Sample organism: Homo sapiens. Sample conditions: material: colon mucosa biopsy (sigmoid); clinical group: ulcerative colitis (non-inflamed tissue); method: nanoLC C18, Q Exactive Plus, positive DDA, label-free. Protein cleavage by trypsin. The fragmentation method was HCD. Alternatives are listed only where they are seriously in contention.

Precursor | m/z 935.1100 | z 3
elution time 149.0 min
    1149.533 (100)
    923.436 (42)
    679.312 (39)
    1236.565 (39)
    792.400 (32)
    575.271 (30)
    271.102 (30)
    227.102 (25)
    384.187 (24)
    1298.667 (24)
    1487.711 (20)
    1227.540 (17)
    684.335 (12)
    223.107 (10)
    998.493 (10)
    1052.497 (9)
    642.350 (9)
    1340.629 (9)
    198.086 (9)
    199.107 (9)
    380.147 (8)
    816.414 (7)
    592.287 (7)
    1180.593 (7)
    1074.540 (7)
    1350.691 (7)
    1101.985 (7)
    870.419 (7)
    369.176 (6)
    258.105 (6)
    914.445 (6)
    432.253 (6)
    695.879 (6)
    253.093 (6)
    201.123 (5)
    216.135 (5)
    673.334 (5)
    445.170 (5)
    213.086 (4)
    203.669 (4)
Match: GSAFSTSISKQETELSPEMISSGSWR selected as M+1 - 85%
PTMs: none; Formula: C119H188N32O44S; Theoretical neutral mass: 2801.3178 Da; Bonds covered: 6 of 25; Protein's organism: Homo sapiens; Precursor neutral mass: 2802.308 Da (M+1 peak)
Peak identities: y5 592.287, y6 +S 679.312, y7 +I 792.400, y8 +M 923.436, y10 +PE 1149.533, y10^2 575.271, y11 +S 1236.565, b3-H2O 198.086, internal PE-CO 199.107, internal SI 201.123, internal SK 216.135, internal PE 227.102